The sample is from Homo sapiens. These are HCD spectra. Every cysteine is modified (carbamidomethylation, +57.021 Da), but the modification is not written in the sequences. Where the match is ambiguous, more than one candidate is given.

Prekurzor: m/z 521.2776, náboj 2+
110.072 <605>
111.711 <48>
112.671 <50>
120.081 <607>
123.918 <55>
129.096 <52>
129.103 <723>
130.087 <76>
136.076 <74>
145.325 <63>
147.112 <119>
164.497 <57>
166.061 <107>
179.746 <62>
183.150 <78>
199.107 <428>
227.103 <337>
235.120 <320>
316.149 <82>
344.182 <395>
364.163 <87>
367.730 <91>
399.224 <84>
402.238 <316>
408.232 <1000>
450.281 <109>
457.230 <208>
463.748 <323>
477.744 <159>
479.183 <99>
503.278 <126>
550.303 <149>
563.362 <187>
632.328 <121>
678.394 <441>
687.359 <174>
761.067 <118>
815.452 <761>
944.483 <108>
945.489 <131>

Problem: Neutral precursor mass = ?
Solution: 1040.541 Da, calculated as (m/z − 1.00728) × 2.

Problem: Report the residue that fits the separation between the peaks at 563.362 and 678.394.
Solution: The gap is 115.032, which matches aspartate (D), residue mass 115.027.

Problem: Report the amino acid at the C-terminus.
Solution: K, that is, lysine.

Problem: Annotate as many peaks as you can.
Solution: y1 +K (147.112) | y3 +FR (450.281) | y4 +I (563.362) | y5 +D (678.394) | y6 +H (815.452) | y6²⁺ (408.232) | y7 +E (944.483) | b2 +PE (227.103) | b3 +H (364.163) | b4 +D (479.183) | y1-H2O (129.103) | y1-NH3 (130.087) | y6-H2O²⁺ (399.224) | y7-H2O²⁺ (463.748) | a2 (199.107) | H immonium (110.072) | F immonium (120.081)

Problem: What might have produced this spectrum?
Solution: PEHDIFRK
Estimated probability: 0.99
Alternatives: nothing close

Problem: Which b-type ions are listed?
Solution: b2, b3 and b4.

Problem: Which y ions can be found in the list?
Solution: y1, y3, y4, y5, y6 and y7.

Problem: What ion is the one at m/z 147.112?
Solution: That peak, m/z 147.112, is y1: the last residue (K), charge 1+.

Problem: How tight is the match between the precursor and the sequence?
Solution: The calculated m/z comes out at 521.2774, for an error of +0.3 ppm.